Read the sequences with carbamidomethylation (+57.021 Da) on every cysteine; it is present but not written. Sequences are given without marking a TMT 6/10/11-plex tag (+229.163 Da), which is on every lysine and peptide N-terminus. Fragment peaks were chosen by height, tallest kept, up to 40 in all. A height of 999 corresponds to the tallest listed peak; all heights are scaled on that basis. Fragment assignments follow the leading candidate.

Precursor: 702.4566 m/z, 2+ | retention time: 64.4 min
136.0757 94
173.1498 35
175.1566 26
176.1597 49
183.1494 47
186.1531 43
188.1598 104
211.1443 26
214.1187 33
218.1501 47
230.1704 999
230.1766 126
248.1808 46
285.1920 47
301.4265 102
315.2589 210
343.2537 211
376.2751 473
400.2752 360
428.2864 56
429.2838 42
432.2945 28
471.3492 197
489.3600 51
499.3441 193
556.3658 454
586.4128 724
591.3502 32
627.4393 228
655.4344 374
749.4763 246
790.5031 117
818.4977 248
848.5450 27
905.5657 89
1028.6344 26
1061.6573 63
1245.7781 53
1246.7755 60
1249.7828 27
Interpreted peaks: y(1) at 376.2751 | y(2) at 489.3600 | y(3) at 586.4128 | y(4) at 749.4763 | y(5) at 848.5450 | y(6) at 905.5657 | y(8) at 1061.6573 | b(1) at 343.2537 | b(2) at 400.2752 | b(3) at 499.3441 | b(4) at 556.3658 | b(5) at 655.4344 | b(6) at 818.4977 | b(8) at 1028.6344 | a(1) at 315.2589 | a(3) at 471.3492 | a(5) at 627.4393 | a(6) at 790.5031 | internal-PI-CO at 183.1494 | internal-PI at 211.1443 | internal-GVG at 214.1187 | Imm-Y at 136.0757 | intact tag at 230.1704
Likeliest peptide: LGVGVYPIK
Estimated probability: 0.99
Modifications: only the fixed ones
Precursor mass error: +2.3 ppm
Explained intensity: 86%
Bond coverage: 8 of 8
From protein: Membrane-associated phosphatidylinositol transfer protein 2 (Pitpnm2, Q6ZPQ6)
Residues: 1062-1070
Neutral mass: 1402.899 Da

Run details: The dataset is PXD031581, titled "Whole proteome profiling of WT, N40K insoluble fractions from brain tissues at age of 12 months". Source species: Mus musculus. Recorded for this sample: run type: fraction series; material: hippocampus; time: 12 months of age; extract: RIPA-insoluble fraction (8 M urea, 2% SDS); tmt mix: wild type and N40K transgenic; fraction: 36. The protein sample was treated with trypsin for digestion. Spectra were acquired by HCD fragmentation; the instrument was Q Exactive HF.